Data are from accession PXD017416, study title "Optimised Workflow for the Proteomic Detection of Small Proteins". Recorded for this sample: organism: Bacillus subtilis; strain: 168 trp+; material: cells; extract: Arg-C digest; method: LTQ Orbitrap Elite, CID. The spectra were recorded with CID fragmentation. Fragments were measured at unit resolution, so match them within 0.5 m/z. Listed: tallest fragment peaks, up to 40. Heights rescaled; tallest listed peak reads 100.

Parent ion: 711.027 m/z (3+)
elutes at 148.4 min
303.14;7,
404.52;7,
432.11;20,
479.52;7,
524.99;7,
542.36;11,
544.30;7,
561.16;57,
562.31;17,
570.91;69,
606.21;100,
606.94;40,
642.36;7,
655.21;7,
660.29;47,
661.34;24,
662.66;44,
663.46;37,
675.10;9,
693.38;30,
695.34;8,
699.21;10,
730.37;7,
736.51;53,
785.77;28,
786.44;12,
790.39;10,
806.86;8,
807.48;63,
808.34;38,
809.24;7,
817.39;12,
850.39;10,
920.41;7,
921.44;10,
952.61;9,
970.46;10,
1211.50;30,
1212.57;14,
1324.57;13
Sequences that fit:
#1 DPATITNEQLGALFVEEQR [0.99]
Mods: none
Theoretical neutral mass: 2130.0593 Da
Explained intensity: 78%
Observed mass: 2130.059 Da
Specificity: one end was not made by the enzyme
Order not fixed by the main ion series: D1-I5, T6-Q9, Q18-R19
Ions assigned:
mz,ion
303.14,y2
432.11,y3
561.16,y4
660.29,y5
807.48,y6
920.41,y7
524.99,y9++
817.39,y14++
970.46,b9
542.36,b10++
570.91,b11++
1211.50,b12
606.21,b12++
1324.57,b13
662.66,b13++
736.51,b14++
785.77,b15++
850.39,b16++
544.30,y4-NH3
642.36,y5-H2O
790.39,y6-NH3
695.34,b7-H2O
562.31,y4 M+1
661.34,y5 M+1
808.34,y6 M+1
1212.57,b12 M+1